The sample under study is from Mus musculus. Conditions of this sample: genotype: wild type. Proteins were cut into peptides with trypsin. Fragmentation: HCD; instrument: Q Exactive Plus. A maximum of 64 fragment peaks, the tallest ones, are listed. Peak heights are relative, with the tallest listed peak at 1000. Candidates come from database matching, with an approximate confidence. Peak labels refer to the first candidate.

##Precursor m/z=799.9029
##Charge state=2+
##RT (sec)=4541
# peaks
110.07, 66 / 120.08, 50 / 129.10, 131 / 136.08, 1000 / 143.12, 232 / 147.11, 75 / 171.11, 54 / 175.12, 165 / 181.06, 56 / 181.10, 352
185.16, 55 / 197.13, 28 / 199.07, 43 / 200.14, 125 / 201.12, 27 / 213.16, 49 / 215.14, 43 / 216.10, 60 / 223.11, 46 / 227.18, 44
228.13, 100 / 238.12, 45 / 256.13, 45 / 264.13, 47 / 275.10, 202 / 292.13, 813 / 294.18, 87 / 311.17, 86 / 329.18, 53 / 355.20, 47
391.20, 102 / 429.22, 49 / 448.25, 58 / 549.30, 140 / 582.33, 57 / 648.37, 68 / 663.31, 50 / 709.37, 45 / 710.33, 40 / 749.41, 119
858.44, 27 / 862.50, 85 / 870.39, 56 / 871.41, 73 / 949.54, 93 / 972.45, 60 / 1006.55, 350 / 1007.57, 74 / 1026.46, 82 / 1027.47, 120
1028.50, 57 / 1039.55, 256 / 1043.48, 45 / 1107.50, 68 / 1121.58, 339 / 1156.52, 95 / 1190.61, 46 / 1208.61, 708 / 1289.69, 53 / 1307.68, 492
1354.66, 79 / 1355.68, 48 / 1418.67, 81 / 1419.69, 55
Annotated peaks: 175.12 = y1; 448.25 = y4; 549.30 = y5; 648.37 = y6; 749.41 = y7; 862.50 = y8; 949.54 = y9; 1006.55 = y10; 1121.58 = y11; 1208.61 = y12; 1307.68 = y13; 292.13 = b2; 391.20 = b3; 1190.61 = y12-H2O; 709.37 = y14-H2O(2+); 275.10 = b2-NH3; 264.13 = a2; 197.13 = LT-H2O internal; 200.14 = QV-CO internal; 201.12 = SL internal; 215.14 = LT internal; 228.13 = QV internal; 136.08 = imm Y
Plausible peptides:
#1 YQVSDGSLTVTSVSR, 0.99
Mass error: -2.2 ppm
Explained intensity: 62%
Bond coverage: 11 of 14
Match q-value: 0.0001
Protein match: Protein turtle homolog B (Igsf9b, E9PZ19)
Location: 186-200
Taxon: Mus musculus
Observed mass: 1597.791 Da
Residues whose order the peaks leave open: Y1-Q2, S12-S14